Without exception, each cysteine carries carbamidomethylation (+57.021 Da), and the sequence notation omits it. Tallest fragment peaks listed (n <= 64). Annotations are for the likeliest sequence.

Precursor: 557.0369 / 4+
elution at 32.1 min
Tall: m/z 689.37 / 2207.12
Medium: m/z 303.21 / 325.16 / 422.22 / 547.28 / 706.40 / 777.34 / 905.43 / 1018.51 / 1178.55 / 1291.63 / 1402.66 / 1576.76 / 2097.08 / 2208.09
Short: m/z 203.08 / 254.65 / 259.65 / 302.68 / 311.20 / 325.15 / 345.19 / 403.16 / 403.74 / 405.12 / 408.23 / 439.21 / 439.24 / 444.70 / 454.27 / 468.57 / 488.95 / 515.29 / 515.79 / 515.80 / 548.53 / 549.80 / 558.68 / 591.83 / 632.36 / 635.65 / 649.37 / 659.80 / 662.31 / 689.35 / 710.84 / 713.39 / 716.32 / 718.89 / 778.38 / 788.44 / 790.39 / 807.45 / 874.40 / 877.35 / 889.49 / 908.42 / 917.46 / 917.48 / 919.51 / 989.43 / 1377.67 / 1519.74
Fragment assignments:
- 303.21: y2+ +KR
- 547.28: y4+ +ED
- 662.31: y5+ +D
- 777.34: y6+ +D
- 905.43: y7+ +K
- 1018.51: y8+ +L
- 1178.55: y9+ +C
- 1291.63: y10+ +I
- 710.84: y11++ +E
- 1519.74: y12+ +V
- 1576.76: y13+ +G
- 2097.08: y18+
- 439.24: b4+
- 649.37: b6+ +PL
- 706.40: b7+ +G
- 444.70: y7-NH3++
- 1402.66: y11-H2O+
- 325.16: b3-NH3+
- 422.22: b4-NH3+
- 259.65: b5-H2O++
- 632.36: b6-NH3+
- 689.37: b7-NH3+
- 345.19: b7-NH3++
- 788.44: b8-NH3+
- 917.48: b9-NH3+
- 515.29: b10-H2O++
- 515.79: b10-NH3++
- 403.16: int EIC
Match: QGRPPLGVEICLKDDEDKR
Estimated confidence: confident, 99%
Precursor error: -3.8 ppm
Matched intensity: 61%
Bond coverage: 13 of 18
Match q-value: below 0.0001
Source protein: 3-methylmercaptopropionyl-CoA ligase (CCNA_00970, A0A0H3C895)
Protein positions: 367-385
Species: Caulobacter vibrioides
Residues whose order the peaks leave open: G2-P4, P5-L6, E16-D17, K18-R19

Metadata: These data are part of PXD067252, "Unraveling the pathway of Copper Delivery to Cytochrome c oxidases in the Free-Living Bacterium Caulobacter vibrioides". Sample species: Caulobacter vibrioides NA1000. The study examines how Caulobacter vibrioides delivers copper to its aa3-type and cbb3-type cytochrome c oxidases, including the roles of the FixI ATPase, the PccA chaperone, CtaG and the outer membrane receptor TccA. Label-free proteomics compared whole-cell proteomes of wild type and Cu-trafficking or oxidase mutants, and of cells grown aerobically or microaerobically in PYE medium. Sample conditions: strain: NA1000; material: whole cells. Proteins were digested with trypsin. The experiment used timsTOF Pro as its mass spectrometer.